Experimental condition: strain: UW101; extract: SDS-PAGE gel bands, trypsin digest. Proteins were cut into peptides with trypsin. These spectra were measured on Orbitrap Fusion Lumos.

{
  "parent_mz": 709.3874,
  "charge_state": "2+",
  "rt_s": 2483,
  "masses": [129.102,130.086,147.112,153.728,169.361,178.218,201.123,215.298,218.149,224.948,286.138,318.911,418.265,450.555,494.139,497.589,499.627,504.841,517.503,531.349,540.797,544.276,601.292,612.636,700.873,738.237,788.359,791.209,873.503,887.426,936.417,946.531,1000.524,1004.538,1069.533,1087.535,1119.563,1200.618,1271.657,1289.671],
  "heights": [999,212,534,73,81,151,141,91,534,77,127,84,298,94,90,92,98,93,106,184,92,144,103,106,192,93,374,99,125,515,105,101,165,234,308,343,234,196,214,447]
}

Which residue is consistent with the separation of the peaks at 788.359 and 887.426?
The spacing comes out at 99.067. That corresponds to valine (V), residue mass 99.068.

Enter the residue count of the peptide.
Peptide length = 13 residues.

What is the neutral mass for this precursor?
Mass (neutral) 1416.760 Da, computed as (m/z − 1.00728) × 2.

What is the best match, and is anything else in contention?
KGLDMNEVLSLAK
Match probability: 0.99
Competing matches: n/a

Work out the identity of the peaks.
129.102: y1-H2O, 218.149: y2, 147.112: y1, 887.426: b8, 1289.671: y12, 788.359: b7, 1087.535: b10, 1069.533: b10-H2O, 418.265: y4, 1004.538: y9, 1119.563: y10, 1271.657: b12, 130.086: y1-NH3, 1200.618: b11, 700.873: p-NH3++, 531.349: y5, 544.276: b10++, 201.123: y2-NH3, 286.138: int. GLD, 873.503: y8

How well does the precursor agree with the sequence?
m/z (calc) = 709.3896; error = -3.1 ppm.

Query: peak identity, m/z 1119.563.
The signal at m/z 1119.563 corresponds to y10, namely the last 10 residues (DMNEVLSLAK), charge 1+.

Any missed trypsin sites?
1 missed, following K1.

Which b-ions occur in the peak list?
b7, b8, b10, b11 and b12.